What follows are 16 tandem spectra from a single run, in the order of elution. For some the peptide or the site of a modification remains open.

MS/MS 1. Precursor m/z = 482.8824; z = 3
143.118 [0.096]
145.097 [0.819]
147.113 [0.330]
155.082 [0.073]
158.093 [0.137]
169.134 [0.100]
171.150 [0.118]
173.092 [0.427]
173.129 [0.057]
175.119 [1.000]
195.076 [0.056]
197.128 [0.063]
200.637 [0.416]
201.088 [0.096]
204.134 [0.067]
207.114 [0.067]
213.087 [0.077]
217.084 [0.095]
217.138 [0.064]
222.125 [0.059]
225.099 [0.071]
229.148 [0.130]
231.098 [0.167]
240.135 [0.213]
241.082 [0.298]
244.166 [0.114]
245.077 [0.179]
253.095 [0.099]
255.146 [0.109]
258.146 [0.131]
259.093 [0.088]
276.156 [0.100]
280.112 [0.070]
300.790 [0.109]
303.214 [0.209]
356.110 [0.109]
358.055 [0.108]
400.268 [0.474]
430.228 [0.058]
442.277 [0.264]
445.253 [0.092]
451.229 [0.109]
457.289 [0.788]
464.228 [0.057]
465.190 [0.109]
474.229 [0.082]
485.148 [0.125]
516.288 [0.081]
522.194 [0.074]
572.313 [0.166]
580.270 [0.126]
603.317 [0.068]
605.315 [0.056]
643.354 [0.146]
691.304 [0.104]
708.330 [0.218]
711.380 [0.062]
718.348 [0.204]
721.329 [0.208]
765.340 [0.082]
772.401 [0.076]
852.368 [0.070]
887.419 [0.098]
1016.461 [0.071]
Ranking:
- TAEEEDEADPK[+57.0215]R (0.50)
- TAEEEDEAD[+57.0215]PKR (0.25)
Localization is not certain.
Ion assignments, assuming the first: 175.119 (y1), 457.289 (y3), 229.148 (y3 2+), 572.313 (y4), 643.354 (y5), 772.401 (y6), 887.419 (y7), 1016.461 (y8), 173.092 (b2), 158.093 (y1-NH3), 155.082 (b2-H2O), 145.097 (a2)

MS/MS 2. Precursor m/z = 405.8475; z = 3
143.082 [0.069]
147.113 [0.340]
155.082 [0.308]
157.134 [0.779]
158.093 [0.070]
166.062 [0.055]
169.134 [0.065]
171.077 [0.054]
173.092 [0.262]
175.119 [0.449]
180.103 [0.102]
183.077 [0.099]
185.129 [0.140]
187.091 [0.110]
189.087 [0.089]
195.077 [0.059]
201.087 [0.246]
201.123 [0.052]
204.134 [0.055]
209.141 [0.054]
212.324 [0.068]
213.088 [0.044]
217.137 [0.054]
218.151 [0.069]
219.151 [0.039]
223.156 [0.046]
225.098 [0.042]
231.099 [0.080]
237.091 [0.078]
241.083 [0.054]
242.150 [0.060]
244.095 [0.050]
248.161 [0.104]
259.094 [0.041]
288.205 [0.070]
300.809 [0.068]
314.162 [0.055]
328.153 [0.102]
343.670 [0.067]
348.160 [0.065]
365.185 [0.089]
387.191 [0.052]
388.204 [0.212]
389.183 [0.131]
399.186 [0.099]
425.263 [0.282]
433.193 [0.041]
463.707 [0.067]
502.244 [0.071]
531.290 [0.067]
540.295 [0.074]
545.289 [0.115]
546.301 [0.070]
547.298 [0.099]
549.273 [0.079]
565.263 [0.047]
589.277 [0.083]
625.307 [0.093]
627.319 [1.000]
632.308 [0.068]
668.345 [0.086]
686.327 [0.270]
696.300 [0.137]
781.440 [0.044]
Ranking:
- EAAEEPSHW[+31.9898]K (0.90)
Modifications: dioxidation on W9
Error: +0.2 ppm
Intensity explained: 22%
Cleavages seen: 6 of 9
Ion assignments: 147.113 (y1), 365.185 (y2), 502.244 (y3), 589.277 (y4), 686.327 (y5), 343.670 (y5 2+), 201.087 (b2), 348.160 (y2-NH3), 399.186 (y6-H2O 2+), 463.707 (y7-H2O 2+), 183.077 (b2-H2O), 173.092 (a2)

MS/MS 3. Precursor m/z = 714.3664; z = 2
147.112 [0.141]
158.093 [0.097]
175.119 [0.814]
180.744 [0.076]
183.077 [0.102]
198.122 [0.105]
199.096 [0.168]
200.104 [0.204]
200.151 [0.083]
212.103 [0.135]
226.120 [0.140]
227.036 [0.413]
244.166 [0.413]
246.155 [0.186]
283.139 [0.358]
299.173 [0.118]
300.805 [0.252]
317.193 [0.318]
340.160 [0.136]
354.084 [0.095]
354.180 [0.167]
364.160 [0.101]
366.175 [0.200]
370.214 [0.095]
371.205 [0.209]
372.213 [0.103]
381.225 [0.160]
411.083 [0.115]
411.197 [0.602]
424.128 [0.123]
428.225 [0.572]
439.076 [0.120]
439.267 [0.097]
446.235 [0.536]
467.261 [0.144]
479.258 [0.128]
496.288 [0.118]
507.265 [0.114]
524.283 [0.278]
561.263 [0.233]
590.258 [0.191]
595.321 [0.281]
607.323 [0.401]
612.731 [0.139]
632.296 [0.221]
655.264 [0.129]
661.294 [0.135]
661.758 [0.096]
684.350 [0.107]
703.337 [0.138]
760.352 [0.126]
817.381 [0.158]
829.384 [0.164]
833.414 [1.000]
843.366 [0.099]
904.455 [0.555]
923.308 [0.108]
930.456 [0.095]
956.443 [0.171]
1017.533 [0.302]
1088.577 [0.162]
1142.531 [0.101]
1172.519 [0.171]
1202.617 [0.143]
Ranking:
- [+57.0215]-APNALAPEPEHPK (0.60)
Ion assignments: 147.112 (y1), 244.166 (y2), 381.225 (y3), 607.323 (y5), 833.414 (y7), 904.455 (y8), 1017.533 (y9), 1088.577 (y10), 1202.617 (y11), 226.120 (b2), 340.160 (b3), 411.197 (b4), 524.283 (b5), 595.321 (b6), 507.265 (b5-NH3), 198.122 (a2), 496.288 (a5), 283.139 (int(PNA)), 299.173 (int(NAL)), 364.160 (int(PEH)), 467.261 (int(PNALA)), 590.258 (int(PEPEH))

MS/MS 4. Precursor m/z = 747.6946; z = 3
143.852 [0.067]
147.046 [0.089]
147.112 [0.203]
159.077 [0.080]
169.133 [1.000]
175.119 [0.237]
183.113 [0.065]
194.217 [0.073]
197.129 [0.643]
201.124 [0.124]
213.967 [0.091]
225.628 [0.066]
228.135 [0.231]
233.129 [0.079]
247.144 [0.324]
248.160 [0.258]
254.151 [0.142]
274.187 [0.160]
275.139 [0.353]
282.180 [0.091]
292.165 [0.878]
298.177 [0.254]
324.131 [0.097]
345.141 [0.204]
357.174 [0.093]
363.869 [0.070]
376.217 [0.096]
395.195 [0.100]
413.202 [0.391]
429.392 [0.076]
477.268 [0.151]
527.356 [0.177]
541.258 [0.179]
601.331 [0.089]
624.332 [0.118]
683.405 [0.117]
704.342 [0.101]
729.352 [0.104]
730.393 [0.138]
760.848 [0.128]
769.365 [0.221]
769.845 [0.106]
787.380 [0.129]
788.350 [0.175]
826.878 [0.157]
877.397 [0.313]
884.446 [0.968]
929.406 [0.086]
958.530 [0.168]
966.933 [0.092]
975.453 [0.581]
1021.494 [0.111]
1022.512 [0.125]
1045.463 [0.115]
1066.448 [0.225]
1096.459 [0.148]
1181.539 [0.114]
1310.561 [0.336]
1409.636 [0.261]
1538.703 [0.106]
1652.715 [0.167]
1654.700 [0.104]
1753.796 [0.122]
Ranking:
- YKPVTN[+0.9840]QVEC[+57.0215]HPYFTQTK (0.55)
- YKPVTNQ[+0.9840]VEC[+57.0215]HPYFTQTK (0.45)
Localization is not certain.
Protein: Aldo-keto reductase family 1 member D1 (Akr1d1, P31210)
Ion assignments, assuming the first: 147.112 (y1), 248.160 (y2), 376.217 (y3), 477.268 (y4), 624.332 (y5), 884.446 (y7), 1021.494 (y8), 1181.539 (y9), 1310.561 (y10), 1409.636 (y11), 769.365 (y12 2+), 1652.715 (y13), 826.878 (y13 2+), 1753.796 (y14), 877.397 (y14 2+), 975.453 (y16 2+), 292.165 (b2), 760.848 (y12-NH3 2+), 966.933 (y16-NH3 2+), 275.139 (b2-NH3), 169.133 (int(PV-CO)), 183.113 (int(VT-H2O)), 197.129 (int(PV)), 201.124 (int(VT)), 228.135 (int(QV)), 298.177 (int(PVT)), 345.141 (int(TN[+0.9840]Q)), 357.174 (int(QVE)), 413.202 (int(PVTN[+0.9840])), 541.258 (int(PVTN[+0.9840]Q))

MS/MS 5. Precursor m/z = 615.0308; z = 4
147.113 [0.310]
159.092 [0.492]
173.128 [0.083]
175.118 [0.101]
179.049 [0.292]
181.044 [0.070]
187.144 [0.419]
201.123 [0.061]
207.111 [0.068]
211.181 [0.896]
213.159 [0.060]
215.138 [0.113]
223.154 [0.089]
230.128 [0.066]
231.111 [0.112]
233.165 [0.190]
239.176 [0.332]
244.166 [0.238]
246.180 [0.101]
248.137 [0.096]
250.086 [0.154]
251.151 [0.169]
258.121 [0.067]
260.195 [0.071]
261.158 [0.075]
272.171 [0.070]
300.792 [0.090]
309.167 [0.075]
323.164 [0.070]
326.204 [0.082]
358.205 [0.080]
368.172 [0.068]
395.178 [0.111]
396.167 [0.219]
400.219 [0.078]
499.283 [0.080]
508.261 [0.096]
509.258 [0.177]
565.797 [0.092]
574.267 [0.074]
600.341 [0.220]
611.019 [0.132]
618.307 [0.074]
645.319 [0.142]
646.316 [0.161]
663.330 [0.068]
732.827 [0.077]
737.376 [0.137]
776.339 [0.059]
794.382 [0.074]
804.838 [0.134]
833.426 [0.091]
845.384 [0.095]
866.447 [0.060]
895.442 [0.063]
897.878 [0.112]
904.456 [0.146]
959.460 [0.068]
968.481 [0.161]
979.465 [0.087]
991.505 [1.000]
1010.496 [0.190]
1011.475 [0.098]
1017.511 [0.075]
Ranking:
- QFHLHWGSSDDHGSEHTVD[-18.0106]GVK (0.85)
Modifications: dehydration on D19
Error: +1.9 ppm
Intensity explained: 33%
Cleavages seen: 12 of 21
Protein: Carbonic anhydrase 3 (Ca3, P14141)
Ion assignments: 147.113 (y1), 246.180 (y2), 400.219 (y4), 499.283 (y5), 600.341 (y6), 866.447 (y8), 1010.496 (y10), 574.267 (y11 2+), 732.827 (y14 2+), 776.339 (y15 2+), 804.838 (y16 2+), 897.878 (y17 2+), 663.330 (b5), 258.121 (b2-H2O), 395.178 (b3-H2O), 396.167 (b3-NH3), 508.261 (b4-H2O), 509.258 (b4-NH3), 645.319 (b5-H2O), 646.316 (b5-NH3), 323.164 (b5-H2O 2+), 248.137 (a2), 159.092 (imm. W)

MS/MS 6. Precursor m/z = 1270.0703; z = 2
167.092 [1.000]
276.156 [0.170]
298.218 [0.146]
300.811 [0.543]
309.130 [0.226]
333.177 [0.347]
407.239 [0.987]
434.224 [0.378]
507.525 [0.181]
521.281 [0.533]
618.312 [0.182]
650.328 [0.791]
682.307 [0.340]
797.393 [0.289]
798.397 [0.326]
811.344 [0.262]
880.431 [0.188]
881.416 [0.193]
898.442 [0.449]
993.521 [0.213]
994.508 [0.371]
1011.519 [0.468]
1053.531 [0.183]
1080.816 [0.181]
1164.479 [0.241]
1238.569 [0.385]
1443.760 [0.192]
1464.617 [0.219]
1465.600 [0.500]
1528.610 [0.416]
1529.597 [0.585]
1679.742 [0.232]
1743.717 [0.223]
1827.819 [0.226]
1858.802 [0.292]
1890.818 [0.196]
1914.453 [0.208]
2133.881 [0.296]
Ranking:
- [+57.0215]-VIHNEFTLGEEC[+57.0215]ELETM[+15.9949]TGEK (0.55)
- VIH[+57.0215]NEFTLGEEC[+57.0215]ELETM[+15.9949]TGEK (0.20)
Localization is not certain.
Ion assignments, assuming the first: 276.156 (y2), 333.177 (y3), 434.224 (y4), 682.307 (y6), 811.344 (y7), 1528.610 (y13), 407.239 (b3), 521.281 (b4), 650.328 (b5), 797.393 (b6), 898.442 (b7), 1011.519 (b8), 618.312 (y6-CH4SO), 1464.617 (y13-CH4SO), 880.431 (b7-H2O), 881.416 (b7-NH3), 993.521 (b8-H2O), 994.508 (b8-NH3)

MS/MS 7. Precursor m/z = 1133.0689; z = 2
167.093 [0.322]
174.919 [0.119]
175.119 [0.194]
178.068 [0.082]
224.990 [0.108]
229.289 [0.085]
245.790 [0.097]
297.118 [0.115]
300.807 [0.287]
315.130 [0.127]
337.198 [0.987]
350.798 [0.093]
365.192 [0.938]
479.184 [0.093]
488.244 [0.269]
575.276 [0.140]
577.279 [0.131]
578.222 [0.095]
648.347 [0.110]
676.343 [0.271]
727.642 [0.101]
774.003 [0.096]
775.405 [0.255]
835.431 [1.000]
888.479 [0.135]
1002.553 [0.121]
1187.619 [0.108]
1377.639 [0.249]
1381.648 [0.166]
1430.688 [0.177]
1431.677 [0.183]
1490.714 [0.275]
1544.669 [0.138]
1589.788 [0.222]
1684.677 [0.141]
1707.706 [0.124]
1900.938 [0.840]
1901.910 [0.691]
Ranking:
- VAGHPDVVINNAAGN[+0.9840]FISPSER (0.98)
Modifications: deamidation on N15
Error: +2.1 ppm
Intensity explained: 68%
Cleavages seen: 11 of 21
Protein: 2,4-dienoyl-CoA reductase [(3E)-enoyl-CoA-producing], mitochondrial (Decr1, Q64591)
Ion assignments: 175.119 (y1), 488.244 (y4), 575.276 (y5), 835.431 (y7), 1377.639 (y13), 1490.714 (y14), 1589.788 (y15), 1900.938 (y18), 365.192 (b4), 577.279 (b6), 676.343 (b7), 775.405 (b8), 888.479 (b9), 1002.553 (b10), 1187.619 (b12), 1430.688 (b15), 337.198 (a4), 648.347 (a7), 315.130 (int(AAGN[+0.9840]))

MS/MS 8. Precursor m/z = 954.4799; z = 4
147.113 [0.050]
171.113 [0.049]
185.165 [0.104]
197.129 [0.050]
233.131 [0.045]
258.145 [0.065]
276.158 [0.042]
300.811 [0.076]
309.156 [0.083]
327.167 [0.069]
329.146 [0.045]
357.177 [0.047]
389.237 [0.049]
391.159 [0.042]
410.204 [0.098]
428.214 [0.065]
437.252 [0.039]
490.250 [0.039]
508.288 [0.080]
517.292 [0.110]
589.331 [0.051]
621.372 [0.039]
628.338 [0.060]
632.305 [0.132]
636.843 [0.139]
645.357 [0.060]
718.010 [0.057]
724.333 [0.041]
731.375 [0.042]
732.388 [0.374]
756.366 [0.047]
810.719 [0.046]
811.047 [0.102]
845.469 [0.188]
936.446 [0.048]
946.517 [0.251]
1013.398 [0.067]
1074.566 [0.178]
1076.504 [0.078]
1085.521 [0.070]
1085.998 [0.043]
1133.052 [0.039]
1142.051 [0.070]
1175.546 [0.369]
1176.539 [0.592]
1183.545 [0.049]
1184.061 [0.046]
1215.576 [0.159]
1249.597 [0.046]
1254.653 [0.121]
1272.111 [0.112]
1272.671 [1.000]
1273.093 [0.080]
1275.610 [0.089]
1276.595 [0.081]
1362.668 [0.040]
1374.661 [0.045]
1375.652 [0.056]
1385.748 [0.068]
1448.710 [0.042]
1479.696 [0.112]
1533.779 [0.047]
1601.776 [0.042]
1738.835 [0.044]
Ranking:
- VISHAISEH[+57.0215]VEDAGVHSGDATLM[+15.9949]LPTQTISQGAIEK (0.55)
- VISHAISE[+57.0215]HVEDAGVHSGDATLM[+15.9949]LPTQTISQGAIEK (0.05)
- VISHAISEHVE[+57.0215]DAGVHSGDATLM[+15.9949]LPTQTISQGAIEK (0.05)
Localization is not certain.
Ion assignments, assuming the first: 147.113 (y1), 276.158 (y2), 389.237 (y3), 517.292 (y5), 645.357 (y6), 732.388 (y7), 845.469 (y8), 946.517 (y9), 1074.566 (y10), 1272.671 (y12), 636.843 (y12 2+), 1385.748 (y13), 437.252 (b4), 508.288 (b5), 621.372 (b6), 1374.661 (b12), 1601.776 (b15), 1738.835 (b16), 1085.521 (b21 2+), 1142.051 (b22 2+), 1215.576 (b23 2+), 810.719 (b23 3+), 1272.111 (b24 2+), 258.145 (y2-H2O), 628.338 (y6-NH3), 1254.653 (y12-H2O), 1076.504 (b21-H2O 2+), 1133.052 (b22-H2O 2+), 185.165 (a2), 309.156 (int(PTQ-H2O)), 327.167 (int(PTQ)), 428.214 (int(PTQT)), 811.047 (b23 3+ isotope)

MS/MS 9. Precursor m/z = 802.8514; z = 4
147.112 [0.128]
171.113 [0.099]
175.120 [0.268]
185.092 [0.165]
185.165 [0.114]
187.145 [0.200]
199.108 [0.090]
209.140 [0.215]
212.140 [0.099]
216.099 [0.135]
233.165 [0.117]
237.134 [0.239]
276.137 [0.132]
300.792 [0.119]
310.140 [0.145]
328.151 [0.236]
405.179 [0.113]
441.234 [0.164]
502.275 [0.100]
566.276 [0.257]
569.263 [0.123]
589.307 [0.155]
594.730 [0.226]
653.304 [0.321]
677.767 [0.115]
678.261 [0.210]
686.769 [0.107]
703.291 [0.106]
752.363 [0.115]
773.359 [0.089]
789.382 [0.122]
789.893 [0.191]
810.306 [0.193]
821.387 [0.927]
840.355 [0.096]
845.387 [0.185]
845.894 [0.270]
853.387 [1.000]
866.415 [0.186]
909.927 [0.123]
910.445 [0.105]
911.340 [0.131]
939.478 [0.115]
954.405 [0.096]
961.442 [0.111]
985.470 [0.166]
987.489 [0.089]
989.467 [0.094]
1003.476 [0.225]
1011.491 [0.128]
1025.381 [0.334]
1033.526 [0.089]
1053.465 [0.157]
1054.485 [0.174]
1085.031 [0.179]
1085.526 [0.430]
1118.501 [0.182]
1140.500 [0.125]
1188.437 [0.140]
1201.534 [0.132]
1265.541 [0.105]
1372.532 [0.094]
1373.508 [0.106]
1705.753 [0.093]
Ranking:
- M[+15.9949]KENC[+57.0215]MTNYTTIPTEIM[+31.9898]DHNVSPFMR (0.35)
Ion assignments: 175.120 (y1), 987.489 (y8), 1265.541 (y10), 1705.753 (y14), 853.387 (y14 2+), 569.263 (y14 3+), 909.927 (y15 2+), 276.137 (b2), 405.179 (b3), 810.306 (b6), 911.340 (b7), 1025.381 (b8), 1188.437 (b9), 594.730 (b9 2+), 212.140 (b2-CH4SO), 1372.532 (b11-H2O), 1373.508 (b11-NH3), 686.769 (b11-H2O 2+), 310.140 (int(PTE-H2O)), 328.151 (int(PTE)), 441.234 (int(IPTE))

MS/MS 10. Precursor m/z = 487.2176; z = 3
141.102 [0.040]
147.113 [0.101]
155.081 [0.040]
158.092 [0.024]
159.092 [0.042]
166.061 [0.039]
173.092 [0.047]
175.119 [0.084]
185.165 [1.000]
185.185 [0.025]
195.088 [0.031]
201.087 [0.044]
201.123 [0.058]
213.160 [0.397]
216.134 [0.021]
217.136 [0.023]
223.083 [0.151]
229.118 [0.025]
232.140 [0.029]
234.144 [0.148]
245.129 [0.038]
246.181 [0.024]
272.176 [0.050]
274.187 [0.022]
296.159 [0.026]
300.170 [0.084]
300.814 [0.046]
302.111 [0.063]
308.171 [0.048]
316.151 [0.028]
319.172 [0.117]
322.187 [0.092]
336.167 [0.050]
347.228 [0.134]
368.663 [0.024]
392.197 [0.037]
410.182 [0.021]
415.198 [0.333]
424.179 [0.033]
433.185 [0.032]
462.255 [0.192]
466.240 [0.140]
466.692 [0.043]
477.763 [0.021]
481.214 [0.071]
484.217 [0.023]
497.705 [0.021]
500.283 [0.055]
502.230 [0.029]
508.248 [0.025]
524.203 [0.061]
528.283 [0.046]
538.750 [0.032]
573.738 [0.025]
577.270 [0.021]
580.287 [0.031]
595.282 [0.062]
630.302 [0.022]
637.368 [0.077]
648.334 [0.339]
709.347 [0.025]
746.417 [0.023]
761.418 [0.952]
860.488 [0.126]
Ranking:
- EALVDLGEEFSGR plus a calcium ion in place of two protons (+37.947 Da), site not determined (0.40)
Ion assignments: 175.119 (y1), 232.140 (y2), 319.172 (y3), 466.240 (y4), 595.282 (y5), 524.203 (y9 2+), 573.738 (y10 2+), 201.087 (b2), 158.092 (y1-NH3), 577.270 (y5-H2O), 296.159 (b3-H2O), 173.092 (a2), 481.214 (precursor-H2O 3+)

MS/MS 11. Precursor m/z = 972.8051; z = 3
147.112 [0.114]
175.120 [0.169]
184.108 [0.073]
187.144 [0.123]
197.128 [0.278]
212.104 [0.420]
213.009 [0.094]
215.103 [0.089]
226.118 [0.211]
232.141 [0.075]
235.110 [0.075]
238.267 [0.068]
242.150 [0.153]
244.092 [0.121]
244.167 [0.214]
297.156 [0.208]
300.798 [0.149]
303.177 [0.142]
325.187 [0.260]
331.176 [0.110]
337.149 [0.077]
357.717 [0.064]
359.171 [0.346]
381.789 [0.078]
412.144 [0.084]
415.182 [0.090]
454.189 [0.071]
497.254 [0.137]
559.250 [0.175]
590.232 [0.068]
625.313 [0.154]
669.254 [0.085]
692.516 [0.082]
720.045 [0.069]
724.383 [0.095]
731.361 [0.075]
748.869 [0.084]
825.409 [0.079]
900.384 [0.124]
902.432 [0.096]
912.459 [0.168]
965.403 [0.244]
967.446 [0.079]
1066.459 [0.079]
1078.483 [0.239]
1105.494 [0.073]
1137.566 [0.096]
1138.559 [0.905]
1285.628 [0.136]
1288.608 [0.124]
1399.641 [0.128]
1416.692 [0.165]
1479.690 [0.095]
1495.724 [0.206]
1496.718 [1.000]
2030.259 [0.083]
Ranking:
- LTQPQAFDYNEIPNFPQ[+0.9840]STVQGHAGR (0.85)
Modifications: deamidation on Q17
Error: +3.3 ppm
Intensity explained: 60%
Cleavages seen: 10 of 25
Protein: Purine nucleoside phosphorylase (Pnp, P85973)
Ion assignments: 175.120 (y1), 232.141 (y2), 303.177 (y3), 497.254 (y5), 625.313 (y6), 724.383 (y7), 912.459 (y9), 1138.559 (y11), 1285.628 (y12), 1496.718 (y14), 748.869 (y14 2+), 1479.690 (y14-NH3), 197.128 (b2-H2O), 325.187 (b3-H2O), 187.144 (a2), 184.108 (int(PN-CO)), 212.104 (int(PN)), 226.118 (int(QP)), 244.092 (int(NE)), 297.156 (int(PQA)), 359.171 (int(PNF)), 415.182 (int(PQ[+0.9840]ST)), 559.250 (int(PQAFD))

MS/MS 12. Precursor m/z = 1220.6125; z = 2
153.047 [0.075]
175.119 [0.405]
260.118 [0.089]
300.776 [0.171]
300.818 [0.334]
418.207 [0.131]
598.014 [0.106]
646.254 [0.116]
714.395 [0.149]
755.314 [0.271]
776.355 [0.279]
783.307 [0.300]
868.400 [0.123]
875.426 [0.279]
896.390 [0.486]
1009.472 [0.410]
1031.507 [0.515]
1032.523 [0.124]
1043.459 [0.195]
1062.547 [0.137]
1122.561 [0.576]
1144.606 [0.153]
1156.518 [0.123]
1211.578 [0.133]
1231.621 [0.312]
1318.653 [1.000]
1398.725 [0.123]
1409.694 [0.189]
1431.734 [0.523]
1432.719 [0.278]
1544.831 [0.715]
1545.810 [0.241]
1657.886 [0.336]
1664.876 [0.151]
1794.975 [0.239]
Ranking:
- STEPC[+57.0215]AHLLISSIGVVGTAEQN[+0.9840]R (0.95)
Modifications: carbamidomethylation on C5 and deamidation on N22
Error: +1.7 ppm
Intensity explained: 77%
Cleavages seen: 12 of 22
Protein: D-dopachrome decarboxylase (Ddt, P80254)
Ion assignments: 175.119 (y1), 418.207 (y3), 776.355 (y7), 875.426 (y8), 1031.507 (y10), 1144.606 (y11), 1231.621 (y12), 1318.653 (y13), 1431.734 (y14), 1544.831 (y15), 1657.886 (y16), 1794.975 (y17), 646.254 (b6), 783.307 (b7), 896.390 (b8), 1009.472 (b9), 1122.561 (b10), 1409.694 (b13), 1664.876 (b16), 755.314 (a7), 868.400 (a8)

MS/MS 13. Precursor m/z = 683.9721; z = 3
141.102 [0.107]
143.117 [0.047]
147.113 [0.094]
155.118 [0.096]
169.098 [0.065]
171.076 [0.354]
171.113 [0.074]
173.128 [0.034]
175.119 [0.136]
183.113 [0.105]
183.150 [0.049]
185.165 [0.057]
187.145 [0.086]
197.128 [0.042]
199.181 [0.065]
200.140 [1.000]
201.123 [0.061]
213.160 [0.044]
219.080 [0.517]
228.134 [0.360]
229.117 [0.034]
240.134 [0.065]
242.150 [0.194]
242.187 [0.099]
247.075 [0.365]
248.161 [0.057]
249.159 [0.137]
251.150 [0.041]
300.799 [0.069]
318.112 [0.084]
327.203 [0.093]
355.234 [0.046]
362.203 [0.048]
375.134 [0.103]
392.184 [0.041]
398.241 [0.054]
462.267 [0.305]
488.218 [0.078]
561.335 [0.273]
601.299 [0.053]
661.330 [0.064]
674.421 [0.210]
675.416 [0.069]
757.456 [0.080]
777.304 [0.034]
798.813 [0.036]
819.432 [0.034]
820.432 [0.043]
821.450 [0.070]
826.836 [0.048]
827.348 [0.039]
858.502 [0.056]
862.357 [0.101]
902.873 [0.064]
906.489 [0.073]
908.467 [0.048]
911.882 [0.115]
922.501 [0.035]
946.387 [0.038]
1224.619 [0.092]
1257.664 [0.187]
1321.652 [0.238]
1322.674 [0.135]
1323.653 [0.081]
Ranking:
- NIVAVGAGFC[+57.0215]DGLGFGDNTK, carrying a calcium ion in place of two protons (+37.947 Da) at an undetermined site (0.40)
Ion assignments: 147.113 (y1), 248.161 (y2), 362.203 (y3), 946.387 (y9), 777.304 (y15 2+), 826.836 (y16 2+), 862.357 (y17 2+), 228.134 (b2), 327.203 (b3), 398.241 (b4), 200.140 (a2)

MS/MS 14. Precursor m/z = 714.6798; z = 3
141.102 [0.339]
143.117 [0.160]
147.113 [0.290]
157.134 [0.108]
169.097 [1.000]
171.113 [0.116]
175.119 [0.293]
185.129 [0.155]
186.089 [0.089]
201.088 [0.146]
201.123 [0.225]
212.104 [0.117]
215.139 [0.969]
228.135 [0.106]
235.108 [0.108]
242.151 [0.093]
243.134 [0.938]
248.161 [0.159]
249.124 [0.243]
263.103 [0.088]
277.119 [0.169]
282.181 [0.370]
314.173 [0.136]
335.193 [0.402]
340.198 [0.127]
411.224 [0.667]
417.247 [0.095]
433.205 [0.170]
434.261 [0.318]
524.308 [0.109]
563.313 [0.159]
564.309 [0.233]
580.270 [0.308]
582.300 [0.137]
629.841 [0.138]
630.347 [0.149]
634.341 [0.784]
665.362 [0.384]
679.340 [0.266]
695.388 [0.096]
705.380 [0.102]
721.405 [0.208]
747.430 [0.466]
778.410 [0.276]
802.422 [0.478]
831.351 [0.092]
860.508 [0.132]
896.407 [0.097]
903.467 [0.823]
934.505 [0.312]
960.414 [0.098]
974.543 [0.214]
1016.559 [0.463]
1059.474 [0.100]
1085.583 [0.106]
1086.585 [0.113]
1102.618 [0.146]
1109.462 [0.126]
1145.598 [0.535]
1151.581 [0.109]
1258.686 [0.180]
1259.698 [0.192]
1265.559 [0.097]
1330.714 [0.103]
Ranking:
- GM[+15.9949]SLNLEPDNVGVVVFGNDK and a sodium ion in place of a proton (+21.982 Da), position not fixed by the fragments (0.35)
Ion assignments: 147.113 (y1), 433.205 (y4), 580.270 (y5), 679.340 (y6), 778.410 (y7), 934.505 (y9), 1109.462 (b10), 1265.559 (b12), 1016.559 (y10-NH3)

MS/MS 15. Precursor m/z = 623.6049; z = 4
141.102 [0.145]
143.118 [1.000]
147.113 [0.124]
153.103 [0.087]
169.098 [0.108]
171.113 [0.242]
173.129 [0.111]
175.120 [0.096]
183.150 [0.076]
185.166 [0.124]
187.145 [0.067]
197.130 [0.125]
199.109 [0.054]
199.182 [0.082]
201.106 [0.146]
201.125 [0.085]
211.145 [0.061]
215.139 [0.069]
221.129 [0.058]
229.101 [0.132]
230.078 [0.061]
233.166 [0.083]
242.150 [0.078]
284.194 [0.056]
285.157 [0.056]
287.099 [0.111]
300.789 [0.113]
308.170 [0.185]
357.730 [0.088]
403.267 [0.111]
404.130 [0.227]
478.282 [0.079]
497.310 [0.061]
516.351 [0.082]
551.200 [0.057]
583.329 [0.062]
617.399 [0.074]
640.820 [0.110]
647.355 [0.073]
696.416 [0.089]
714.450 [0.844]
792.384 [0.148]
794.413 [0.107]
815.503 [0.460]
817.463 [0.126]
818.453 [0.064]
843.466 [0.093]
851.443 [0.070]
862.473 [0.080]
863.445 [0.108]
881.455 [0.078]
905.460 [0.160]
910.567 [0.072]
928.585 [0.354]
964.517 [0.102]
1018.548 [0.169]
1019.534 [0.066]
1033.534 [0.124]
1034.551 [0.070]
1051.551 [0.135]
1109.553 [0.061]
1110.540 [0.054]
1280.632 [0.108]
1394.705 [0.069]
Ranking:
- GIAVHPELFSIDNGLLTPTLK[+57.0215]AK (0.75)
Ion assignments: 147.113 (y1), 403.267 (y3), 516.351 (y4), 617.399 (y5), 714.450 (y6), 357.730 (y6 2+), 815.503 (y7), 928.585 (y8), 171.113 (b2), 242.150 (b3), 478.282 (b5), 817.463 (b8), 964.517 (b9), 1051.551 (b10), 201.125 (y2-NH3), 910.567 (y8-H2O), 153.103 (b2-H2O), 1033.534 (b10-H2O), 143.118 (a2), 187.145 (int(LT-CO)), 197.130 (int(LT-H2O)), 199.109 (int(TP)), 215.139 (int(LT)), 230.078 (int(DN)), 285.157 (int(NGL)), 287.099 (int(DNG)), 308.170 (int(AVH)), 497.310 (int(PTLK[+57.0215]))

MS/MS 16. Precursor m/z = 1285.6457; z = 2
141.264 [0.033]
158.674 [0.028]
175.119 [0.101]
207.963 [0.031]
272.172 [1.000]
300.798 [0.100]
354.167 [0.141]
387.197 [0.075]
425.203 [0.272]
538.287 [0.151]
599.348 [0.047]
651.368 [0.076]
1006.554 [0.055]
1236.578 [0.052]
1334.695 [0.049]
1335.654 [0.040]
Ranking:
- [-18.0106]-ELEALIQNLDNVVEDYMLVDPR (0.75)
Ion assignments: 175.119 (y1), 272.172 (y2), 387.197 (y3), 599.348 (y5), 1236.578 (y10), 1335.654 (y11), 354.167 (b3), 425.203 (b4), 538.287 (b5), 651.368 (b6), 1006.554 (b9), 1334.695 (b12)

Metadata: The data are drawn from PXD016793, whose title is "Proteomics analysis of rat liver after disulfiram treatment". Sample: Rattus norvegicus. Proteins were subjected to digestion with trypsin. Mass spectrometer Q Exactive, fragmentation HCD.